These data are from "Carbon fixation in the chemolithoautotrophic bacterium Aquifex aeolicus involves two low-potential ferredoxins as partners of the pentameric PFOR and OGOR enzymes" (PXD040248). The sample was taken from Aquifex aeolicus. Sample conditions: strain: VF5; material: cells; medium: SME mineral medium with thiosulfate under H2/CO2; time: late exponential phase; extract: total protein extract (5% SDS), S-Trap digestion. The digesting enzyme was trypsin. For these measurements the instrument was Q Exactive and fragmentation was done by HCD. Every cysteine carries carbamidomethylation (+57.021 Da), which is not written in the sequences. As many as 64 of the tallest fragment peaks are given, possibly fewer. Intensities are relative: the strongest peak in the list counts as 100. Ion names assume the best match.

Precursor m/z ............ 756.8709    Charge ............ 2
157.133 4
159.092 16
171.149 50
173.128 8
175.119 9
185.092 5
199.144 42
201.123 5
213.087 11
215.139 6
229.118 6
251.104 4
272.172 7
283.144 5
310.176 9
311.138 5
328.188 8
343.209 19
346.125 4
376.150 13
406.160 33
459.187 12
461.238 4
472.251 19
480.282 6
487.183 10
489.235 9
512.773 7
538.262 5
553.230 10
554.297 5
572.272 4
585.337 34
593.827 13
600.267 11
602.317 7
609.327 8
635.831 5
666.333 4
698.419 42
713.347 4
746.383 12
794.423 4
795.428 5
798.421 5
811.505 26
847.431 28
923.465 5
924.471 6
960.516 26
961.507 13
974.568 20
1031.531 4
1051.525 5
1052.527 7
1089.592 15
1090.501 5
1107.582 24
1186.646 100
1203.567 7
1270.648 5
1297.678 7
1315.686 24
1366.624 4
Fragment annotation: y2 (310.18), y4 (480.28), y5 (609.33), y6 (746.38), y7 (847.43), y8 (960.52), y9 (1107.58), y9^2+ (554.30), y10 (1270.65), y10^2+ (635.83), b3 (406.16), b4 (553.23), b10 (1203.57), b11 (1366.62), y8-NH3^2+ (472.25)
Peptide matches: {"[Formyl]-DVYFITHEGIYK": 0.75}